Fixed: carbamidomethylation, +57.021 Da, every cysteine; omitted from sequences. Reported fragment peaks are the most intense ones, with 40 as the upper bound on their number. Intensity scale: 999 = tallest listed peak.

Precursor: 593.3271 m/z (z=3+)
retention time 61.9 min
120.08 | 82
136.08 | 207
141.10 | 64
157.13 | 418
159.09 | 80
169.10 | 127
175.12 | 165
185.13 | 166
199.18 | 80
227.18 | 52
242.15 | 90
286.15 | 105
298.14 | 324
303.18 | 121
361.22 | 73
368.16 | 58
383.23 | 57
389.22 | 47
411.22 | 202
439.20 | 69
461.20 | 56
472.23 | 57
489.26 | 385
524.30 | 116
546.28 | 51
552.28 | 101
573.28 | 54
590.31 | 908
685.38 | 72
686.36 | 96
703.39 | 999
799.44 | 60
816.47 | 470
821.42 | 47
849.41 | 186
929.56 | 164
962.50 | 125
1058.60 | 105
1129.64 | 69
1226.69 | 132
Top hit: ALGFYPAEIILTWQR
Posterior probability: 0.99
Formula: C86H128N20O21
Monoisotopic mass: 1776.9563 Da
Matched intensity: 96%
Cleavages seen: 13 of 14
Species: Homo sapiens
Residues whose order the peaks leave open: A1-L2
Assigned peaks: imm F 120.08; imm Y 136.08; internal PA-CO 141.10; a2+ 157.13; imm W 159.09; internal PA 169.10; y1+ 175.12; b2+ 185.13; internal II-CO 199.18; internal II 227.18; b3+ 242.15; y2-NH3+ 286.15; internal PAE 298.14; y2+ 303.18; a4+ 361.22; internal GFY 368.16; b4+ 389.22; internal PAEI 411.22; internal YPAE 461.20; y3-NH3+ 472.23; y3+ 489.26; b5+ 552.28; y4-NH3+ 573.28; y4+ 590.31; y5-H2O+ 685.38; y5-NH3+ 686.36; y5+ 703.39; y6-NH3+ 799.44; y6+ 816.47; a8+ 821.42; b8+ 849.41; y7+ 929.56; b9+ 962.50; y8+ 1058.60; y9+ 1129.64; y10+ 1226.69

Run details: This one is from Homo sapiens. Fragmentation mode: HCD.